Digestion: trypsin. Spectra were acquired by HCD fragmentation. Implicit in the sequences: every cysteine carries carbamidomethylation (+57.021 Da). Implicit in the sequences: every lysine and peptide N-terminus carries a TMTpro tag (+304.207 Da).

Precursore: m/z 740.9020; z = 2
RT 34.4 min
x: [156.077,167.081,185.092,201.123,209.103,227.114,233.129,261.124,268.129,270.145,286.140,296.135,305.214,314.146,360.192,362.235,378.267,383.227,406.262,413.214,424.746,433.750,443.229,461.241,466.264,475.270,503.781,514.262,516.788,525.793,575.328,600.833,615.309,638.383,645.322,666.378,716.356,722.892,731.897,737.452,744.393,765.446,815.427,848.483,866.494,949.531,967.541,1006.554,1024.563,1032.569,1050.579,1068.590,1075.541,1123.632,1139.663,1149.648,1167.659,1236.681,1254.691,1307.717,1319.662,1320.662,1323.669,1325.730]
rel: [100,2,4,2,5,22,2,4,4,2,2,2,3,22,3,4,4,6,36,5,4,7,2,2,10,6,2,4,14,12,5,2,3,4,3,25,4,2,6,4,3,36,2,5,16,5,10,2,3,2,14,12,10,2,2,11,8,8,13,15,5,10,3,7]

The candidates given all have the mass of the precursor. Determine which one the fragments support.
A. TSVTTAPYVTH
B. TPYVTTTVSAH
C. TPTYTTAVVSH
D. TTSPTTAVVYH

Choice B, TPYVTTTVSAH.

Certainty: 0.99
Marked peaks: 156.077 y1 | 227.114 y2 | 314.146 y3 | 413.214 y4 | 514.262 y5 | 615.309 y6 | 716.356 y7 | 815.427 y8 | 1075.541 y10 | 406.262 b1 | 666.378 b3 | 765.446 b4 | 866.494 b5 | 967.541 b6 | 1068.590 b7 | 1167.659 b8 | 1254.691 b9 | 1325.730 b10 | 209.103 y2-H2O | 296.135 y3-H2O | 848.483 b5-H2O | 949.531 b6-H2O | 1050.579 b7-H2O | 1149.648 b8-H2O | 1236.681 b9-H2O | 1307.717 b10-H2O | 378.267 a1 | 638.383 a3 | 737.452 a4 | 1139.663 a8 | 731.897 precursor-H2O 2+ | 201.123 int VT | 233.129 int PY-CO | 261.124 int PY | 360.192 int PYV | 461.241 int PYVT | 305.214 intact tag